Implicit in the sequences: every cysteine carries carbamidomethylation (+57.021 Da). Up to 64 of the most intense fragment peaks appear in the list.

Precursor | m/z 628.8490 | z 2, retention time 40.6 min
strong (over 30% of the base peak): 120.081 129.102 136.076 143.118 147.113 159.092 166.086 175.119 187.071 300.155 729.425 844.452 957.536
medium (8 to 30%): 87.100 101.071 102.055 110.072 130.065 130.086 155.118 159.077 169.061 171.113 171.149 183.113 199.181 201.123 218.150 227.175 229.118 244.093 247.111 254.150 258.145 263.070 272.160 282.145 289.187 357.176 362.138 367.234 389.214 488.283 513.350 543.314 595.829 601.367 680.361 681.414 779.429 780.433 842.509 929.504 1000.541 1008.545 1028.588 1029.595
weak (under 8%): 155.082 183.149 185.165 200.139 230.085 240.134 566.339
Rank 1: EGIIDGALVVDR
P(correct): 0.99
Modified residues: none; Calculated monoisotopic mass: 1255.6772 Da; Precursor error: +5.0 ppm; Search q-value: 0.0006; Source protein: 4Fe-4S binding protein (HA285_02875, A0A7J4MV37); Location: 303-314
Fragment matches: 175.119 y1 | 389.214 y3 | 488.283 y4 | 601.367 y5 | 729.425 y7 | 844.452 y8 | 957.536 y9 | 187.071 b2 | 300.155 b3 | 169.061 b2-H2O | 282.145 b3-H2O | 102.055 a1 | 159.077 a2 | 272.160 a3 | 244.093 internal DGA | 357.176 internal IDGA

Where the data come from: Sample details: organism: SEM1b microbial consortium (Ruminiclostridium thermocellum, Coprothermobacter proteolyticus, Methanothermobacter thermautotrophicus and others); material: cells from culture; medium: spruce cellulose medium; time: 23 h. The digesting enzyme was trypsin. The measurements used Q Exactive as the mass spectrometer and HCD for fragmentation.